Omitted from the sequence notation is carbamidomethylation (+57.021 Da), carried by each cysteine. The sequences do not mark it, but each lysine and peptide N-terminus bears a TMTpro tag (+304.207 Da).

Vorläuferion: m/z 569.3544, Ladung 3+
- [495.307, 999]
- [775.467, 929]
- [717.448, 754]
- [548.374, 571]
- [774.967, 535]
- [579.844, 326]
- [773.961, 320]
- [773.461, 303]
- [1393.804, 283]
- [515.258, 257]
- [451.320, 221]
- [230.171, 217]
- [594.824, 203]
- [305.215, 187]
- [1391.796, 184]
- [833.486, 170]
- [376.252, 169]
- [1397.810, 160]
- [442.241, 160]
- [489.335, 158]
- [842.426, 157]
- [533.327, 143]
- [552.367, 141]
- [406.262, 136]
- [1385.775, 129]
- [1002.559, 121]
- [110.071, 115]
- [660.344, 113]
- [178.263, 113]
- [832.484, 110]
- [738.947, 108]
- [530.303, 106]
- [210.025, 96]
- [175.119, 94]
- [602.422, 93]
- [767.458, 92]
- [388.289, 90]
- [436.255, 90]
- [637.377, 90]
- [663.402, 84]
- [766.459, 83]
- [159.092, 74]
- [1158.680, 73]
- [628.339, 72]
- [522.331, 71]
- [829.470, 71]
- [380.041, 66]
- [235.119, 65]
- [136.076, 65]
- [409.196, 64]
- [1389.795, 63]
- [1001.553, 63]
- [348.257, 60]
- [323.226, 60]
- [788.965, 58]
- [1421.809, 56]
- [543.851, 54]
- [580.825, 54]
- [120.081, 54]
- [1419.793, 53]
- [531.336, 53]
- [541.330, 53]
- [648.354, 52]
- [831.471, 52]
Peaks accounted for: 495.31: y6^2+, 717.45: b4, 548.37: y2, 579.84: b8^2+, 451.32: y1, 305.22: tag ion, 376.25: b1, 442.24: int. DIGR, 489.34: b2, 602.42: b3, 663.40: y3, 1158.68: b8, 522.33: b7^2+, 348.26: a1
First choice: ALLDIGRDPK
Est. probability: 0.99
Modified residues: only the fixed ones
Formula: C64[13C]14H134N16[15N]4O21
Error: +1.8 ppm
Intensity explained: 36%
Bonds covered: 7 of 9
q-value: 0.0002
Observed mass: 1705.041 Da
Order not shown by the fragments: I5-R7

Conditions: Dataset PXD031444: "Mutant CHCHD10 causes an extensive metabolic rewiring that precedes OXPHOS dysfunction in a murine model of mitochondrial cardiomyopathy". The sample comes from Mus musculus. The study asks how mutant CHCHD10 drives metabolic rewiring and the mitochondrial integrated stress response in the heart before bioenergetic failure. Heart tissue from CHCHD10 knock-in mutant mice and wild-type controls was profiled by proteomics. Recorded for this sample: material: heart. Proteins were cut into peptides with trypsin. MS instrument: Orbitrap Fusion Lumos | fragmentation: HCD.